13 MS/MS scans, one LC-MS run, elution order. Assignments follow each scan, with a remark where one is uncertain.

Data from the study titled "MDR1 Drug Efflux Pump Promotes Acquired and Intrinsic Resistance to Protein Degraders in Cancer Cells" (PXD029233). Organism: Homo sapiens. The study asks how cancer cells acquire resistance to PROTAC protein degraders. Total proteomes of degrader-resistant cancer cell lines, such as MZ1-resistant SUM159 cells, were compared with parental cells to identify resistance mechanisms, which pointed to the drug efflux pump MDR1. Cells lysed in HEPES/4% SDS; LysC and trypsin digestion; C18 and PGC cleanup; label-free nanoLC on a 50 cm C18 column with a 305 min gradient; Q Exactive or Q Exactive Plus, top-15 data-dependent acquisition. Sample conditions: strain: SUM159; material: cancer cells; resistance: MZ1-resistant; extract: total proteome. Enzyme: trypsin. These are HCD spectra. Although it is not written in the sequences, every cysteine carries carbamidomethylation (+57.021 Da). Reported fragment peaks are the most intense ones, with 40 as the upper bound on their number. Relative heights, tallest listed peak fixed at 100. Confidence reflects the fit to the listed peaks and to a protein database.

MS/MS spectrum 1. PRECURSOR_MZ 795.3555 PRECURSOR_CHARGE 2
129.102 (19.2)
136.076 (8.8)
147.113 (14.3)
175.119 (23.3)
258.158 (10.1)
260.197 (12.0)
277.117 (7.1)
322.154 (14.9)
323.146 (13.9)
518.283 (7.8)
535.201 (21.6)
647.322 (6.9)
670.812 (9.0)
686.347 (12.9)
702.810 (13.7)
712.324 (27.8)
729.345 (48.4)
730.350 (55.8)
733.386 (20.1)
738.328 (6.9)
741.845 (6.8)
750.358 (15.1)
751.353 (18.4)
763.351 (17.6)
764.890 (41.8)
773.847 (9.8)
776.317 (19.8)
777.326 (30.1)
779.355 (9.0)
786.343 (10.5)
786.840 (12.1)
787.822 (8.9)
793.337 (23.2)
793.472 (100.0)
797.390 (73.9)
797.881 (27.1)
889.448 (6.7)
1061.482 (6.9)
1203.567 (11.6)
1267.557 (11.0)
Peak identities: nothing assigned
Putative IDs: no peptide assigned

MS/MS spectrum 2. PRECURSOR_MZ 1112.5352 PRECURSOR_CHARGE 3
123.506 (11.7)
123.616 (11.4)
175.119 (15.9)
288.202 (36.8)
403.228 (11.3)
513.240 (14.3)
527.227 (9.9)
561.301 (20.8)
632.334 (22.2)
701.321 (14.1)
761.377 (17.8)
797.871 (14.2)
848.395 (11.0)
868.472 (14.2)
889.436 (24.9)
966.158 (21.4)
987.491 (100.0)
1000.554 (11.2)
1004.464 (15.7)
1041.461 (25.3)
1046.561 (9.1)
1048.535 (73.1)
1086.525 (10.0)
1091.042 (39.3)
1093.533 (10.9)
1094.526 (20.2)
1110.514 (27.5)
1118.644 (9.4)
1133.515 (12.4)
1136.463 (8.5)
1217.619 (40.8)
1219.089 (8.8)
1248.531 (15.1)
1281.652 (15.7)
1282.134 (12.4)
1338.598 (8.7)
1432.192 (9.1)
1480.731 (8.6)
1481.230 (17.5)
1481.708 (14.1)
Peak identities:
  175.119 y1+
  1086.525 b26-H2O++
  1091.042 y25++
  1217.619 y28++
  1281.652 y30++
  1432.192 y33++
  1480.731 y34++
  1481.230 y34++ isotope
Putative IDs:
* QSGTPPGM(+15.99)GAPGVPGAAGVGGAGGREPSTASGGGQLNR with an M+2 precursor 40%
* Q(+0.98)SGTPPGM(+15.99)GAPGVPGAAGVGGAGGREPSTASGGGQLNR with an M+1 precursor 15%

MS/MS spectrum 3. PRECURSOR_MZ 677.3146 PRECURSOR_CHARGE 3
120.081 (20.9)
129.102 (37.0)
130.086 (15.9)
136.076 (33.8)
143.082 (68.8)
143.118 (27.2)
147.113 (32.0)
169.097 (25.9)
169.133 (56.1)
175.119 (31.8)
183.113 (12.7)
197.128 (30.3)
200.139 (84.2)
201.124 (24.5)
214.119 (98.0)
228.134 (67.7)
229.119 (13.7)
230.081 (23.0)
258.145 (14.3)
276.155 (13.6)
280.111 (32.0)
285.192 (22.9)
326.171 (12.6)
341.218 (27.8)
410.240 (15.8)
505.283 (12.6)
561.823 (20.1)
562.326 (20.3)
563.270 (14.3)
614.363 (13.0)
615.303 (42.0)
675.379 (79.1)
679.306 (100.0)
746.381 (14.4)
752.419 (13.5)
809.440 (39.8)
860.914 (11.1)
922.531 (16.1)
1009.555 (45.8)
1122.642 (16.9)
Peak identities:
  120.081 F immonium
  129.102 y1-H2O+
  130.086 y1-NH3+
  147.113 y1+
  258.145 y2-H2O+
  276.155 y2+
  280.111 a2+
  860.914 y16++
Putative IDs:
* CFSVSM(+15.99)LAGPNDRSDVEK with an M+2 precursor 60%

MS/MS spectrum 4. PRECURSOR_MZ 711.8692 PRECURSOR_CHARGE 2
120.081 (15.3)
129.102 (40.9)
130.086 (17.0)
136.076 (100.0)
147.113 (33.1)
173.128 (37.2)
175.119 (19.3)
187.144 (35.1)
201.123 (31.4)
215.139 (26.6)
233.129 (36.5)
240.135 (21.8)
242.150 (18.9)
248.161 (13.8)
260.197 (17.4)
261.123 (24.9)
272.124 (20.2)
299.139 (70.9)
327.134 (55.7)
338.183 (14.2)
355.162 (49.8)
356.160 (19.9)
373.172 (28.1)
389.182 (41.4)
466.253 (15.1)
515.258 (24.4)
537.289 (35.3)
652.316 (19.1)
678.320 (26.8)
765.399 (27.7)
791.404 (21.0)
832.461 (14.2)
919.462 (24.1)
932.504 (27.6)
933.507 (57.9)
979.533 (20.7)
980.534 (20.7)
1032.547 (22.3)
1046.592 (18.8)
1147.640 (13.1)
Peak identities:
  136.076 Y immonium
  175.119 y1+
  233.129 a2+
  261.123 b2+
  389.182 b3+
  515.258 y4+
  678.320 y5+
  791.404 y6+
  919.462 y7+
  1032.547 y8+
Putative IDs:
* PYQLQIYPNER with an M+2 precursor 90%

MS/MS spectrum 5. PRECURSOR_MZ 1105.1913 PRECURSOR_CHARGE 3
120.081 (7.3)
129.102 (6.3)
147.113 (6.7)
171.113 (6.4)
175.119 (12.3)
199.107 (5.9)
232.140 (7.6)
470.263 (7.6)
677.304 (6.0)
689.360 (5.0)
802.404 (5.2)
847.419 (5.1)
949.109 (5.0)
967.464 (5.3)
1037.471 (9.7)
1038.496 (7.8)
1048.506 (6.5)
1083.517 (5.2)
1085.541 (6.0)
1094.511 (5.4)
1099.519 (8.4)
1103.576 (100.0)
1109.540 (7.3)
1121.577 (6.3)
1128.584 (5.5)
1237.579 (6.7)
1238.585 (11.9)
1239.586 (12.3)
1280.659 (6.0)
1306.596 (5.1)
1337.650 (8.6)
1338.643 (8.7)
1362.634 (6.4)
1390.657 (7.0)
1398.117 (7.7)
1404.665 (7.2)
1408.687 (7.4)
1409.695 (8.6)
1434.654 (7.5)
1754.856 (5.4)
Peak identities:
  171.113 a2+
  175.119 y1+
  199.107 b2+
  470.263 b5+
  967.464 b19-H2O++
  1048.506 y18++
  1099.519 precursor-NH3+++
  1128.584 y9+
  1362.634 y11+
Putative IDs:
* TPIGTPAM(+31.99)NMATPTPGHIMSM(+15.99)TPEQLQAWR 15%
* TPIGTPAMNM(+31.99)ATPTPGHIMSM(+15.99)TPEQLQAWR 15%

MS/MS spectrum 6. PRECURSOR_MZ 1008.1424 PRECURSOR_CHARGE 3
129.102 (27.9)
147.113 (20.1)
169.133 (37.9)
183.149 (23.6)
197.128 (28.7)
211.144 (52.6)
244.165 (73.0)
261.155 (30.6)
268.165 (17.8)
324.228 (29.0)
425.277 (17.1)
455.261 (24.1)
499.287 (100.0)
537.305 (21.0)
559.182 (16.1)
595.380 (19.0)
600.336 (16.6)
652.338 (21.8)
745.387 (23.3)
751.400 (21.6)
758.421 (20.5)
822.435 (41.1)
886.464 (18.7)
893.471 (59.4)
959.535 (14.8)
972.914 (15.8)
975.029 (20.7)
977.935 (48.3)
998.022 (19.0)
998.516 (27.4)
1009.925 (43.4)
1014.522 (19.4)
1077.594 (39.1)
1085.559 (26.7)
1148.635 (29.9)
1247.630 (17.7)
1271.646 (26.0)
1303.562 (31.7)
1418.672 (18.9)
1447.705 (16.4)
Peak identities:
  129.102 y1-H2O+
  147.113 y1+
  1247.630 y11+
  1447.705 y13+
Putative IDs:
* FYTCFPVLMDGNQLSISMAPENMNIK with an M+2 precursor 20%
* VEGDM(+15.99)YESANNRAEYYHLLAEKIYK 10%

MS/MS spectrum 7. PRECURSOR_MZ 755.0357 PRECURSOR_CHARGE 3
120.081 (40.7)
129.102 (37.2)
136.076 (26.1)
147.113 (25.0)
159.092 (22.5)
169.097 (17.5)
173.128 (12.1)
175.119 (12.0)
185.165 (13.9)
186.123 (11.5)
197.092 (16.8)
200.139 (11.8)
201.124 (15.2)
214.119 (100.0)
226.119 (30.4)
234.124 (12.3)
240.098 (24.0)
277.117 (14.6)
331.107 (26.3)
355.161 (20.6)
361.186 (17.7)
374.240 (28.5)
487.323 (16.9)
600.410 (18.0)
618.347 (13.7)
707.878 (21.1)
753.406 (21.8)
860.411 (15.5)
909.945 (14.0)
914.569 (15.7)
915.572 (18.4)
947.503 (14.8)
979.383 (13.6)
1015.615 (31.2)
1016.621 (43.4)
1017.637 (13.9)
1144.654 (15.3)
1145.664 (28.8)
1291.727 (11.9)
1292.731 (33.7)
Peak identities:
  129.102 y1-H2O+
  147.113 y1+
  618.347 y6+
  707.878 y13++
  947.503 y9+
Putative IDs:
* M(+15.99)EEVAEAAPQELDTIALASEK with an M+2 precursor 50%

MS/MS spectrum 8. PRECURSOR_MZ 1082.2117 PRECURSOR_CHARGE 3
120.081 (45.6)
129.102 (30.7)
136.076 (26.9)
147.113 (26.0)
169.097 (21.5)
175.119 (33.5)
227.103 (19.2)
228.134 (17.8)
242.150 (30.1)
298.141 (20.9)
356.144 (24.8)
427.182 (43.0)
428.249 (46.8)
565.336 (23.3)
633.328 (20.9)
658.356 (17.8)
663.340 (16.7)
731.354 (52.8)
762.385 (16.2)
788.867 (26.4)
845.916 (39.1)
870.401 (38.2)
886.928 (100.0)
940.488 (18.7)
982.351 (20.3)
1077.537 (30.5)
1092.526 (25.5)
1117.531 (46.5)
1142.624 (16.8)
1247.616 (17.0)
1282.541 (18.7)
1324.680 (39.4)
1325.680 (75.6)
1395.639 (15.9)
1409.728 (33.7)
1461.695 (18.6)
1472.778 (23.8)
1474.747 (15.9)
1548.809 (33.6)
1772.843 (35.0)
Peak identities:
  169.097 b2+
  175.119 y1+
  227.103 int PE
  228.134 int NI
  242.150 int IQ
  298.141 b3+
  356.144 int PEE
  427.182 b4+
  731.354 y13++
  762.385 y7+
  788.867 y14++
  886.928 y16++
  1092.526 b10+
  1117.531 y10+
  1247.616 y23++
  1409.728 y26++
  1461.695 y13+
  1472.778 b14+
  1772.843 y16+
Putative IDs:
* APEEPNIQVNPLGIPVN(+0.98)SKEPEEVATCVGR 90%

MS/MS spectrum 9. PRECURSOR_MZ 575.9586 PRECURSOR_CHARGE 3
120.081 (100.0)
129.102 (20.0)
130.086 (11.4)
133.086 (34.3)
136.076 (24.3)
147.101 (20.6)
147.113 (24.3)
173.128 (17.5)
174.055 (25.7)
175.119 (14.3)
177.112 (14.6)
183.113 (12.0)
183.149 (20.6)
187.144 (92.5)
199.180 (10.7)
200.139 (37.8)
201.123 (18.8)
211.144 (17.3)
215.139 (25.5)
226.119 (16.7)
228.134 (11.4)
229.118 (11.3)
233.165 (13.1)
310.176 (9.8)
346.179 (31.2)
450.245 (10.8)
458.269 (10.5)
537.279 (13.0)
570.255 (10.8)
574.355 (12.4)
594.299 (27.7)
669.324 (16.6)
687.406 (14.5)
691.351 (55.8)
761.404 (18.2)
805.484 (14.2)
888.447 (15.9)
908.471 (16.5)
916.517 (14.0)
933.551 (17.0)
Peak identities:
  120.081 F immonium
  175.119 y1+
  346.179 y7++
  450.245 y4+
  537.279 y5+
  594.299 y6+
  691.351 y7+
  888.447 b7+
Putative IDs:
* KLDLEAW(+31.99)FPGSGAFR 35%

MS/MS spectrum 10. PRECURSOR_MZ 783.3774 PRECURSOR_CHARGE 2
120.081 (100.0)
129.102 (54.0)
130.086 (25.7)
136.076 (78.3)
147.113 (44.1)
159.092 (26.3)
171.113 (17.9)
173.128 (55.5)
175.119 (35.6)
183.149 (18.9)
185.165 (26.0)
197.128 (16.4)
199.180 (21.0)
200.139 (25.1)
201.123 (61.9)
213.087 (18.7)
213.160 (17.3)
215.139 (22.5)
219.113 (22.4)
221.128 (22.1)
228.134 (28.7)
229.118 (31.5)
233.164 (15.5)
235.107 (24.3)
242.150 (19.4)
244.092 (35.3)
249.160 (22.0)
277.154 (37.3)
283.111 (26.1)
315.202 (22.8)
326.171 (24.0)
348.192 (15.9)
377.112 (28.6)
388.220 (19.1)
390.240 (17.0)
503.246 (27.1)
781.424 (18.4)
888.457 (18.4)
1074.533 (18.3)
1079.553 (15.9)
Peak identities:
  159.092 W immonium
  175.119 y1+
  377.112 b3+
  888.457 y7+
  1074.533 y8+
Putative IDs:
* DNM(+15.99)LWVEWTTPR with an M+2 precursor 30%

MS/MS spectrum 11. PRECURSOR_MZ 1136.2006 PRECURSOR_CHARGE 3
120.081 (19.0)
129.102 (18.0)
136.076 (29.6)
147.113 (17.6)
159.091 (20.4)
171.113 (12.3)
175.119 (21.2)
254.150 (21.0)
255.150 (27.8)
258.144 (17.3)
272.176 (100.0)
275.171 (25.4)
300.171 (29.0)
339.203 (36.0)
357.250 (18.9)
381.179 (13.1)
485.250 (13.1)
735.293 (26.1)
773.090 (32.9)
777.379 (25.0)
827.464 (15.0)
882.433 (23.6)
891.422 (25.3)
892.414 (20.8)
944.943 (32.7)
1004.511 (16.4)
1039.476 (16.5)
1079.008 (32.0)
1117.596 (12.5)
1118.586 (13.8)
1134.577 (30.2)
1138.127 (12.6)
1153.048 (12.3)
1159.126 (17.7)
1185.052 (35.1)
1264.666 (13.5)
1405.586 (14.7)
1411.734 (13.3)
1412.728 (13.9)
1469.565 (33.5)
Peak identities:
  120.081 F immonium
  129.102 y1-H2O+
  136.076 Y immonium
  147.113 y1+
  159.091 W immonium
  258.144 y2-NH3+
  272.176 a2+
  275.171 y2+
  300.171 b2+
  1079.008 y18++
  1153.048 y20-CH4SO++
  1185.052 y20++
Putative IDs:
* WISDYADSVPDPEALRVEVDTFM(+15.99)EAYDQK with an M+1 precursor 60%

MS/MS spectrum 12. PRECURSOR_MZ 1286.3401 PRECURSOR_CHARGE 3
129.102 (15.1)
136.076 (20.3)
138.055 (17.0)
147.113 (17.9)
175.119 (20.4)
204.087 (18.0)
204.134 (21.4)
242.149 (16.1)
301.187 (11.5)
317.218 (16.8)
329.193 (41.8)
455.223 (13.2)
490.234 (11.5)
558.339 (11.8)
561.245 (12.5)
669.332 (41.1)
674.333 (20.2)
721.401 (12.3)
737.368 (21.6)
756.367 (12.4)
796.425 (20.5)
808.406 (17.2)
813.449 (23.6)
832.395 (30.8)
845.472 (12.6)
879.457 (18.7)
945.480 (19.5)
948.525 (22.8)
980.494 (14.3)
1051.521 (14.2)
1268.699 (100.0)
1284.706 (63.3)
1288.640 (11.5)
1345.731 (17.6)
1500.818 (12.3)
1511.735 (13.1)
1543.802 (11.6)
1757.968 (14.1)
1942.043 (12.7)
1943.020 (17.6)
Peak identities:
  136.076 Y immonium
  175.119 y1+
  242.149 b2+
  329.193 y3+
  561.245 int PFMAN
  669.332 y6+
  674.333 int PFMANI
  796.425 b7-NH3+
  813.449 b7+
  832.395 y7+
  945.480 y8+
  1268.699 y11+
  1942.043 y17+
Putative IDs:
* QLESNKIPELDM(+15.99)TEVVAPFMANIPLLLYPQDGPR with an M+2 precursor 60%
* QLESNKIPELDMTEVVAPFM(+15.99)ANIPLLLYPQDGPR with an M+2 precursor 20%
* QLESNKIPELDM(+15.99)TEVVAPFMAN(+0.98)IPLLLYPQDGPR with an M+1 precursor 5%

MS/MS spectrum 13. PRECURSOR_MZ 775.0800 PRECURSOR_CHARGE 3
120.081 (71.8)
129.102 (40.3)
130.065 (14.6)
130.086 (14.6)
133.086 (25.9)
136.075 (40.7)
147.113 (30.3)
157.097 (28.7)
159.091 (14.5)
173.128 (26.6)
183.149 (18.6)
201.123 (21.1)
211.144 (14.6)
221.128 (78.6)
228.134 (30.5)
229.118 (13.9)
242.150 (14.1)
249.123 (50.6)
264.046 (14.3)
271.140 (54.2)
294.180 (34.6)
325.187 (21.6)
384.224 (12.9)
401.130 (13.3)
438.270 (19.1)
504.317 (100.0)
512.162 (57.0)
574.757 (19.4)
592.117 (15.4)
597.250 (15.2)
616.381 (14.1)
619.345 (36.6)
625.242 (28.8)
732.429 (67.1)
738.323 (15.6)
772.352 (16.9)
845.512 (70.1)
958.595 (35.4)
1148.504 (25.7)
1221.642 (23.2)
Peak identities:
  129.102 a1+
  130.086 y1-NH3+
  147.113 y1+
  157.097 b1+
  271.140 b2+
  384.224 b3+
  574.757 y10++
  1148.504 y10+
Putative IDs:
* (+43.01)-LNLPINIIGLAPLCENM(+15.99)PSGK 40%